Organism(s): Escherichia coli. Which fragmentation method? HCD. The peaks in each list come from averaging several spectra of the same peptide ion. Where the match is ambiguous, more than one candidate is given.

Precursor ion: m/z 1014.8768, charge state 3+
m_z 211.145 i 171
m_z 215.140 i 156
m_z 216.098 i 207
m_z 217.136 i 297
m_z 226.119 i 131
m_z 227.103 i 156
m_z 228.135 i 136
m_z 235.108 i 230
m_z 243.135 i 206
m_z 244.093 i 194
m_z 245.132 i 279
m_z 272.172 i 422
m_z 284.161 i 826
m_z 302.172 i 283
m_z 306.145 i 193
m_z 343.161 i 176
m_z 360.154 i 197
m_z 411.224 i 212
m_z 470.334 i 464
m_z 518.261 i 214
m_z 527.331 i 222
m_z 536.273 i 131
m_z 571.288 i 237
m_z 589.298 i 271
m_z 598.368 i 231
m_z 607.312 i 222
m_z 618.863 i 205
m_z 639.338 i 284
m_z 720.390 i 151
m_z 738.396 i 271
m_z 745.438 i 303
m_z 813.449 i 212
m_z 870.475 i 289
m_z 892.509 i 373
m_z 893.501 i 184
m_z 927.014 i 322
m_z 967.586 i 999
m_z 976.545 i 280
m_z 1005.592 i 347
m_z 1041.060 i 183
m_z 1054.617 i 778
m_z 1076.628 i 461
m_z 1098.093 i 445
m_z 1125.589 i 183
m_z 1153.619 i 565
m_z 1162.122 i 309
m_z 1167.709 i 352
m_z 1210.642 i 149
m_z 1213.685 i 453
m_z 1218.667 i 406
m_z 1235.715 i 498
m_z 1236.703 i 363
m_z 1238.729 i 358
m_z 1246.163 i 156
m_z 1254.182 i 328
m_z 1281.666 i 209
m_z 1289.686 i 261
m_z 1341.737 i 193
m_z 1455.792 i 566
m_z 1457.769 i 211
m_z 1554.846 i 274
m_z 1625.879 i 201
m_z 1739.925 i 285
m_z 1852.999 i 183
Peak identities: 284.161 b3-18; 1455.792 y13; 1153.619 y21-17^2; 1076.628 y10; 1213.685 y11; 1098.093 y20^2; 272.172 y2; 1218.667 y22^2; 892.509 y8; 1005.592 y9; 1254.182 y23^2; 927.014 y17^2; 1162.122 y21^2; 745.438 y7; 870.475 y16^2; 1739.925 y16; 302.172 b3; 976.545 y18^2; 1554.846 y14; 589.298 b6-18; 1289.686 y24^2; 598.368 y6; 235.108 internal-YA; 607.312 b6; 527.331 y5; 518.261 b5-18; 813.449 y15^2; 216.098 internal-NE-28; 1625.879 y15; 244.093 internal-NE; 306.145 internal-YAA; 1341.737 y12; 893.501 y8 13C; 1041.060 y19^2; 1852.999 y17; 343.161 internal-NEV; 211.145 internal-LP; 215.140 internal-TL; 720.390 b7; 228.135 internal-LN; 536.273 b5
Assignment: STLYAALQNEVLNAVNQHALFFAAALPR
Confidence in the match: 0.99
Modified residues: none; Theoretical neutral mass: 3041.6087 Da; Matched intensity: 62%; Cleavages seen: 22 of 27; Source protein: PKHD-type hydroxylase YbiX (ybiX, P75779); Species: Escherichia coli